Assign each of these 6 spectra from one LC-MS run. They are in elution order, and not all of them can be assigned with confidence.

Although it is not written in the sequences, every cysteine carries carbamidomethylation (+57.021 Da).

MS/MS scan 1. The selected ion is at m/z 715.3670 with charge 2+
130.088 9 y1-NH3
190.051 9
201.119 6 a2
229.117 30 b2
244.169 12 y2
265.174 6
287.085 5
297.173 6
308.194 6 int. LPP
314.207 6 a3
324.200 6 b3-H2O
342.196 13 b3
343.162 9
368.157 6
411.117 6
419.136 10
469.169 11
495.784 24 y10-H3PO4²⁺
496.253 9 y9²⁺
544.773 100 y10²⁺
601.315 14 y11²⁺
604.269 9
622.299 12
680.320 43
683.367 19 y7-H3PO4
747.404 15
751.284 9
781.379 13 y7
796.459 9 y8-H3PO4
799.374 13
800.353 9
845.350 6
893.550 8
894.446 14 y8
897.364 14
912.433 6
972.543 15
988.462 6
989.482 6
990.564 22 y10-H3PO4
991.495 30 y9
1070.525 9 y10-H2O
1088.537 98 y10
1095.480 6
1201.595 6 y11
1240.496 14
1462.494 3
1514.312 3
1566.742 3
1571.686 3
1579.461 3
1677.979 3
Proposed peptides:
* DLLPPLPTTAS(+79.97)PK [0.75]
* DLLPPLPTT(+79.97)ASPK [0.10]
* DLLPPLPT(+79.97)TASPK [0.10]
Measured neutral mass: 1428.719 Da

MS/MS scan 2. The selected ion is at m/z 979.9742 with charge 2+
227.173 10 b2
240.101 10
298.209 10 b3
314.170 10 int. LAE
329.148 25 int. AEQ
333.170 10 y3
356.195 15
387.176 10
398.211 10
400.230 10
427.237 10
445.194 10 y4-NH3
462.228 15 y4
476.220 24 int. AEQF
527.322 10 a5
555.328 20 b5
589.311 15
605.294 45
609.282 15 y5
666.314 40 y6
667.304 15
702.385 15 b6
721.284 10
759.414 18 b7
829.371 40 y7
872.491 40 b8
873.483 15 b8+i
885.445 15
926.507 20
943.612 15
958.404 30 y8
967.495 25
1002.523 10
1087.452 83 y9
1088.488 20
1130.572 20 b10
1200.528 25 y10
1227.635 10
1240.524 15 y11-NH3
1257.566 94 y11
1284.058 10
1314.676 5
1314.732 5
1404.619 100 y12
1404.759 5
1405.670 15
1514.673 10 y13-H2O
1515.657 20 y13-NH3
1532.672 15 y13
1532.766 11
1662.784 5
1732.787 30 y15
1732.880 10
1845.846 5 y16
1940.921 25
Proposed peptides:
* ILAEQFGIEEYGFEEGK [0.99]
Modifications: none
Measured neutral mass: 1957.934 Da
Residues whose order the peaks leave open: E15-K17

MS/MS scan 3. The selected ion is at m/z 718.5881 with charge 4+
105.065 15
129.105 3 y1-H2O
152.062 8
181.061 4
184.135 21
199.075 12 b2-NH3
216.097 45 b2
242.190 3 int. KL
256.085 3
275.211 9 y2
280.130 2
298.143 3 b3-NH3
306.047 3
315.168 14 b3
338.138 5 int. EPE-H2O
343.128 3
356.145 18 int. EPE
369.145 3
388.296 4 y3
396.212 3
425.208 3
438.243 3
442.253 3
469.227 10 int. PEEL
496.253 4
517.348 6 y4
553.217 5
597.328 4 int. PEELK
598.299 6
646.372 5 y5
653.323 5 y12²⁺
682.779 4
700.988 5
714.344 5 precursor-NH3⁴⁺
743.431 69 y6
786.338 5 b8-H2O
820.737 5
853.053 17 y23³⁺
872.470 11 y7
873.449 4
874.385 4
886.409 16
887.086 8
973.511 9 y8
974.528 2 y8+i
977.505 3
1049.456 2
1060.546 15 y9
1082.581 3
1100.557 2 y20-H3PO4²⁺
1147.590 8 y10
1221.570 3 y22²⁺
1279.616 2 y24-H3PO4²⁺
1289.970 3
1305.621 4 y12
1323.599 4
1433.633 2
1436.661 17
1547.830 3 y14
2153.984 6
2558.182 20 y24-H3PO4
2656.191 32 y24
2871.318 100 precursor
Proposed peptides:
* SQVDGSTEQS(+79.97)PKLESASSTEPEELKK [0.75]
* SQVDGST(+79.97)EQSPKLESASSTEPEELKK [0.10]
Measured neutral mass: 2870.323 Da

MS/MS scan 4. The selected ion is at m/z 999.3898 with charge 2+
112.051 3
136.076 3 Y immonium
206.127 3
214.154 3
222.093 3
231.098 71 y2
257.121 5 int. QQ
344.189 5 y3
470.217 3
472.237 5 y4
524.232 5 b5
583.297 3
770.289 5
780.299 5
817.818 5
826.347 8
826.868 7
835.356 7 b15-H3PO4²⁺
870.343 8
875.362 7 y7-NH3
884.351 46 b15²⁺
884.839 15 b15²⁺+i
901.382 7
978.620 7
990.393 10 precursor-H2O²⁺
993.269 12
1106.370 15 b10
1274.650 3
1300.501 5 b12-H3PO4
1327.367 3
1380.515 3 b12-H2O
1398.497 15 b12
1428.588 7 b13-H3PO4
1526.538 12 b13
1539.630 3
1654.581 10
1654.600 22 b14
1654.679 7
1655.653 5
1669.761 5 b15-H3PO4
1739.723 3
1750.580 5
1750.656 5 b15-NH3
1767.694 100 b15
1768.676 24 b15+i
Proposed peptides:
* IGHESS(+79.97)ENGDYEQQIPD [0.70]
* IGHES(+79.97)SENGDYEQQIPD [0.15]
Measured neutral mass: 1996.765 Da

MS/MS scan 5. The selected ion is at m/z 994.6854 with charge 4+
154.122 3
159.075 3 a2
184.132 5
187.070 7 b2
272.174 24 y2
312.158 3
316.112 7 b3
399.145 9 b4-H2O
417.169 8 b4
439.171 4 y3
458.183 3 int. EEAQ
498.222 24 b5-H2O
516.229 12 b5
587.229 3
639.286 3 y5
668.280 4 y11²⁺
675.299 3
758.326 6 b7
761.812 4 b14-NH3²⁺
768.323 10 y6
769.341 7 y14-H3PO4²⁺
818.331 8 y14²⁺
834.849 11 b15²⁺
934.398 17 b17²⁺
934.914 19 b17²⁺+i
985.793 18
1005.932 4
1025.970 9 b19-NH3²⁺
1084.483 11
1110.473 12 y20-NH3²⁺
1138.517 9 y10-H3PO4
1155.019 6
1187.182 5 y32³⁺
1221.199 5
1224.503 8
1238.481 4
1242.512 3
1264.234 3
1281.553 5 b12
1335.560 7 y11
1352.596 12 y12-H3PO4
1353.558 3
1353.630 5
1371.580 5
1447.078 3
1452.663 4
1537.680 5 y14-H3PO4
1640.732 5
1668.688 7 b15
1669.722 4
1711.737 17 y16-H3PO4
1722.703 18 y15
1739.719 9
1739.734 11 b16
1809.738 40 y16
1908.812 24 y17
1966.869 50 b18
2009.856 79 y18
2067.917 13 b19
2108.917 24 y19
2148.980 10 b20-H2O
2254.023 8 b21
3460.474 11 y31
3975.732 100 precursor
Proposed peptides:
* DAETVNQTSHPTEEEAQVTVSSNADVEDSHETVS(+79.97)PR [0.90]
Modifications: phosphorylation on S34
Measured neutral mass: 3974.712 Da
Residues whose order the peaks leave open: D1-A2, N6-Q7, T8-T12, N23-D25, V26-H30, T32-V33, P35-R36

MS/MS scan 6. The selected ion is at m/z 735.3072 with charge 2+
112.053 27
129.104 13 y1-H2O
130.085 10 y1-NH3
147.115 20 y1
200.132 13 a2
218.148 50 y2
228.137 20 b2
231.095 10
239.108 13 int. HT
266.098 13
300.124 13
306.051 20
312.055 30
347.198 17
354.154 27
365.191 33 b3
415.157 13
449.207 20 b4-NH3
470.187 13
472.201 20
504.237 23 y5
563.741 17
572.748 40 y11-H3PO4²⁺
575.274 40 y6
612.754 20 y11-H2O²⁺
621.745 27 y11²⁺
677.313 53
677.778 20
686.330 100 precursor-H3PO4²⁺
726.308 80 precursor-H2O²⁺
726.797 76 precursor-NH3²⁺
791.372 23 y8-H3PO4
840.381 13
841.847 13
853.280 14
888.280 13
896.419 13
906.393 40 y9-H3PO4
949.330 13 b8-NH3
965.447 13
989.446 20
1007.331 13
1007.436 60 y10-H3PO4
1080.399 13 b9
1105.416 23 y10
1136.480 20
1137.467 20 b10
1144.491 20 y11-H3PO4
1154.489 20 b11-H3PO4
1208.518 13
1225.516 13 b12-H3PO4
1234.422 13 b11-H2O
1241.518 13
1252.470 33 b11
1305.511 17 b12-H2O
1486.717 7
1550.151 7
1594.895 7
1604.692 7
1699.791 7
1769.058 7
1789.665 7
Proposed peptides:
* LNHTDS(+79.97)FANGDAK [0.98]
Modifications: phosphorylation on S6
Measured neutral mass: 1468.600 Da
Residues whose order the peaks leave open: L1-N2, T4-F7

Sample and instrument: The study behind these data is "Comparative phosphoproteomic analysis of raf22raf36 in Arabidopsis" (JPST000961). Organism(s): Arabidopsis thaliana. Digestion enzyme: trypsin. The measurements were made on TripleTOF 5600.